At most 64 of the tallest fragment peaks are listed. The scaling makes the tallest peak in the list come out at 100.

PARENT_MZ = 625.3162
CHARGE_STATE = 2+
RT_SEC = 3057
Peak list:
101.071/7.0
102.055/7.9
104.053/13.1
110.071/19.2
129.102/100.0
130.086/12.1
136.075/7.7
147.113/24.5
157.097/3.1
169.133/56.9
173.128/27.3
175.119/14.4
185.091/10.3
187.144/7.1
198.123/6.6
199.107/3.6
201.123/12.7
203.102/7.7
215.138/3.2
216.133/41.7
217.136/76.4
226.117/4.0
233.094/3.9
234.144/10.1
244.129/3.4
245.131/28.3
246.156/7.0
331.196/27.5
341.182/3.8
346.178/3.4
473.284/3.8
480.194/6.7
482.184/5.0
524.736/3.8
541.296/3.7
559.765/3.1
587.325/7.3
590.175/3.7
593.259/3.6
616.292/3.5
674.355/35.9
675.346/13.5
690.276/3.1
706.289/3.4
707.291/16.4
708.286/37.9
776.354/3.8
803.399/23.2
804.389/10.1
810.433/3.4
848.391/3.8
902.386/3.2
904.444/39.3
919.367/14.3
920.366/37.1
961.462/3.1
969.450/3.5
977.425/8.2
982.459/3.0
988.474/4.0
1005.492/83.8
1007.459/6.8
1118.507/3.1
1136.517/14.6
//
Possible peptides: {"IMTTESNNLAR": "99%"}
PTMs: none
Mass error: +3.7 ppm
Protein's organism: Saccharomyces cerevisiae
Precursor neutral mass: 1248.618 Da
Residues the ladder does not order: I1-M2, N8-L9
Peak assignments: 102.055: immonium E; 104.053: immonium M; 175.119: y1; 217.136: a2; 245.131: b2; 246.156: y2; 346.178: b3; 473.284: y4; 559.765: y10-H2O²⁺; 587.325: y5; 674.355: y6; 803.399: y7; 904.444: y8; 988.474: y9-NH3; 1005.492: y9
Probable second peptide in the scan: ISKPDPEC[+45.9877]PSK, 2+, precursor 623.79. Ions: 147.113: y1; 201.123: b2; 234.144: y2; 331.196: y3; 480.194: y4; 541.296: b5; 706.289: y6

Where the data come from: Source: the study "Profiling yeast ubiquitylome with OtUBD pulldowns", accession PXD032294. Taxonomy: Saccharomyces cerevisiae. Digestion protease: trypsin. Acquired on Q Exactive.